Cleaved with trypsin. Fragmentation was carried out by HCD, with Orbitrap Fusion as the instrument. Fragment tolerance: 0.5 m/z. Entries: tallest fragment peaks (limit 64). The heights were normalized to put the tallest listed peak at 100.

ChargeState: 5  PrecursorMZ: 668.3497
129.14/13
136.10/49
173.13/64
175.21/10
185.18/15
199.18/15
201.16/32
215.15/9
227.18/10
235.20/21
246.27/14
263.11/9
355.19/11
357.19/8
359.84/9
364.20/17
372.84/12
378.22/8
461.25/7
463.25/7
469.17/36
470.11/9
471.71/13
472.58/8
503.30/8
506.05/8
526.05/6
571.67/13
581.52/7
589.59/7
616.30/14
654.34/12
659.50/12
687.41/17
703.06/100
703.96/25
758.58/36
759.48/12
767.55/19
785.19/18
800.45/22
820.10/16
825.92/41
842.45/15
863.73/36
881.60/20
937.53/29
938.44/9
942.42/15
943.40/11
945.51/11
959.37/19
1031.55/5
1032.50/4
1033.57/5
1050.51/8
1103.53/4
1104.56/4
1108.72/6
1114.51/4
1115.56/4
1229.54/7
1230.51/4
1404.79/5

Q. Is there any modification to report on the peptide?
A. Modified: yes (oxidation on M9).

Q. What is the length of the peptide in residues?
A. It contains 29 residues.

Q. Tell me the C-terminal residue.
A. Arginine, R.

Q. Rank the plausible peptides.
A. SLYVDTAPM[Oxidation]RGQIQDIEPEQIHLAIKEAR
Match confidence: firm

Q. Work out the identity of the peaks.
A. imm(Y) 136.10, a2 173.13, y1 175.21, b2 201.16, y2 246.27, y3-H2O 357.19, b3 364.20, b4 463.25, y8^2 469.17, y4 503.30, y9^2 526.05, y5 616.30, y11^2 654.34, y6 687.41, y12^2 703.06, y13^2 767.55, y7 800.45, y22^3 863.73, y15^2 881.60, y8 937.53, y8 M+1 938.44, y16^2 945.51, b27^3 1031.55, y9-NH3 1033.57, y9 1050.51, y12 1404.79

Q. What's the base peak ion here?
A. m/z 703.06: y12^2, the last 12 residues (PEQIHLAIKEAR), charge 2+.

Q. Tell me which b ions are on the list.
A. b2, b3, b4 and b27.

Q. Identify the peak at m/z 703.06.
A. The ion y12^2 gives the peak at m/z 703.06; it corresponds to the last 12 residues (PEQIHLAIKEAR), charge 2+.